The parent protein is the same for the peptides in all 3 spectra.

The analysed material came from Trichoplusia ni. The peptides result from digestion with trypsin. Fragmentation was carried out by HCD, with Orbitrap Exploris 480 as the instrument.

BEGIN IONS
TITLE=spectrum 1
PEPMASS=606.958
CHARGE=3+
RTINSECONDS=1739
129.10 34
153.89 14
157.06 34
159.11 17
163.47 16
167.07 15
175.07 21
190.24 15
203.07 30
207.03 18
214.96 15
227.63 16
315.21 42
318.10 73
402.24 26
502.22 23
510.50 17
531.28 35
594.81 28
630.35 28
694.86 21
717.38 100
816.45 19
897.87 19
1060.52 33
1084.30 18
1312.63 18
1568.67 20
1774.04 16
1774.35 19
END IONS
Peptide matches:
1. SDDLAEKDEVSVESPAK: confident
Assignments:
717.38 → y7
318.10 → b3
315.21 → y3
531.28 → y5
129.10 → y1-H2O
1060.52 → y10
203.07 → b2
630.35 → y6
594.81 → y11^2
402.24 → y4
502.22 → b5
694.86 → y13^2
175.07 → a2
816.45 → y8

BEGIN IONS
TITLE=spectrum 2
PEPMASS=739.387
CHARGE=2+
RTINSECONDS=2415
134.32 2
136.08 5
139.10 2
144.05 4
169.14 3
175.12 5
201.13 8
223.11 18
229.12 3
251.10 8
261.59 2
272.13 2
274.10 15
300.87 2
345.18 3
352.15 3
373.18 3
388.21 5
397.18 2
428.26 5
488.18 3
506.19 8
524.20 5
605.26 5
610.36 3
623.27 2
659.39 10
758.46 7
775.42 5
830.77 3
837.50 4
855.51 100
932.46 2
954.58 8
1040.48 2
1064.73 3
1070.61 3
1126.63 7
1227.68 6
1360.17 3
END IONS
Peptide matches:
1. SYTGDVPVGGSVLAR: confident
Assignments:
855.51 → y9
223.11 → a2
274.10 → int(TGD)
659.39 → y7
506.19 → b5-H2O
251.10 → b2
954.58 → y10
1126.63 → y12
758.46 → y8
1227.68 → y13
136.08 → imm(Y)
524.20 → b5
428.26 → y9^2
175.12 → y1
605.26 → b6-H2O
837.50 → y9-H2O
352.15 → b3
373.18 → int(TGDV)
623.27 → b6
272.13 → int(GDV)

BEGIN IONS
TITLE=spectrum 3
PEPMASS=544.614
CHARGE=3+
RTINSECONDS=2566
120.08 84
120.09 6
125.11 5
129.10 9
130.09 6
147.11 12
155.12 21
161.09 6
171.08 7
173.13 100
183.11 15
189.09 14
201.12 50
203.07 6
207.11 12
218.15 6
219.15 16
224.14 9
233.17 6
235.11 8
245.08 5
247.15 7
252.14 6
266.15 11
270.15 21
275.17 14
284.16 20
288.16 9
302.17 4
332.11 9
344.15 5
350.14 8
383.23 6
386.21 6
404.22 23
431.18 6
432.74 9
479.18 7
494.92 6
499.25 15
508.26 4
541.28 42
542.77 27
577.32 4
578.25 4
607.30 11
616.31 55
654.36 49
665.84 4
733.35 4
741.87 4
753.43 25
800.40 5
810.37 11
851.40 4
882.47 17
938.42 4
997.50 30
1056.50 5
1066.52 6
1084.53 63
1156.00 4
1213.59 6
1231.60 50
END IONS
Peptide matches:
1. LSTVFSDEVLHEGAK: confident
Assignments:
173.13 → a2
120.08 → imm(F)
1084.53 → y10
616.31 → y11^2
201.12 → b2
1231.60 → y11
654.36 → y6
541.28 → y5
997.50 → y9
542.77 → y10^2
753.43 → y7
404.22 → y4
270.15 → int(STV-H2O)
284.16 → b3-H2O
882.47 → y8
219.15 → int(VF-CO)
499.25 → y9^2
183.11 → b2-H2O
275.17 → y3
189.09 → int(ST)
147.11 → y1
207.11 → int(FS-CO)
607.30 → y11-H2O^2
288.16 → int(STV)
332.11 → int(SDE)
129.10 → y1-H2O
432.74 → y8-H2O^2
350.14 → int(FSD)
235.11 → int(FS)
247.15 → int(VF)
479.18 → int(FSDE)
171.08 → int(ST-H2O)
203.07 → int(SD)
386.21 → y4-H2O
1066.52 → y10-H2O
383.23 → b4-H2O
1213.59 → y11-H2O
130.09 → y1-NH3
431.18 → int(SDEV)
218.15 → y2
161.09 → int(ST-CO)
245.08 → int(DE)
344.15 → int(DEV)
302.17 → b3
665.84 → y12^2

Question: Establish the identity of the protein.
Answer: Maternal protein tudor-like isoform X1 (LOC113498000, A0A7E5VZE7).